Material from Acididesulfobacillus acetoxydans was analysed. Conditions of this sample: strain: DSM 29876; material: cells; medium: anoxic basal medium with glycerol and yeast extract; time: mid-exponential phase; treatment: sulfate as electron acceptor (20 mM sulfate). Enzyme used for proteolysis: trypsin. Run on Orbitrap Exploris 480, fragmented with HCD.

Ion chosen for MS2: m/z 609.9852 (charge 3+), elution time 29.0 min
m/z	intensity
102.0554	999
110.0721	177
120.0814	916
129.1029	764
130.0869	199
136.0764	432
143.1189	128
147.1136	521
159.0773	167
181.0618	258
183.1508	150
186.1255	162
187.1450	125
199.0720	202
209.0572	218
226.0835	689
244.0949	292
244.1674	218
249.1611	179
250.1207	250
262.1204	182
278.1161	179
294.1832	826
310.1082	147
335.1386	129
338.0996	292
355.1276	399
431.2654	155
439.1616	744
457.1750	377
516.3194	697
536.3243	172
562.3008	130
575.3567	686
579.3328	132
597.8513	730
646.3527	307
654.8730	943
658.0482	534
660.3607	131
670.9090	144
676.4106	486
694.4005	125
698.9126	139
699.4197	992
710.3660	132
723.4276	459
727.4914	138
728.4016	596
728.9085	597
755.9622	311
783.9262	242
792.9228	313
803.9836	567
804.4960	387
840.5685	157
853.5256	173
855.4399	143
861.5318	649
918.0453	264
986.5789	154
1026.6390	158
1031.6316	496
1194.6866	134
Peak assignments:
  147.11 y1
  294.18 y2
  575.36 y5
  676.41 y6
  804.50 y7
  861.53 y8
  431.27 y8 2+
  1031.63 y10
  516.32 y10 2+
  1194.69 y11
  597.85 y11 2+
  654.87 y12 2+
  728.40 y13 2+
  792.92 y14 2+
  244.09 b2
  129.10 y1-H2O
  130.09 y1-NH3
  646.35 y12-NH3 2+
  783.93 y14-H2O 2+
  226.08 b2-H2O
  355.13 b3-H2O
  102.06 a1
  186.13 internal-GK
  250.12 internal-NY-CO
  262.12 internal-FN
  278.12 internal-NY
  335.14 internal-NYG
  120.08 imm F
  136.08 imm Y
  728.91 y13 2+ isotope
Rank 1: ENEFNYGLGKTPAIFK
Chance of being right: 0.99
Not ruled out: -
Modifications: none; Calculated monoisotopic mass: 1826.9203 Da; Precursor error: +7.4 ppm; Intensity explained: 63%; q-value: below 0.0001; Protein match: CoB--CoM heterodisulfide reductase iron-sulfur subunit A 2 (DEACI_0456, A0A8S0XUX4); Taxon: Acididesulfobacillus acetoxydans; Observed mass: 1826.934 Da; Stretches of unproven order: E1-N2, G7-L8, P12-I14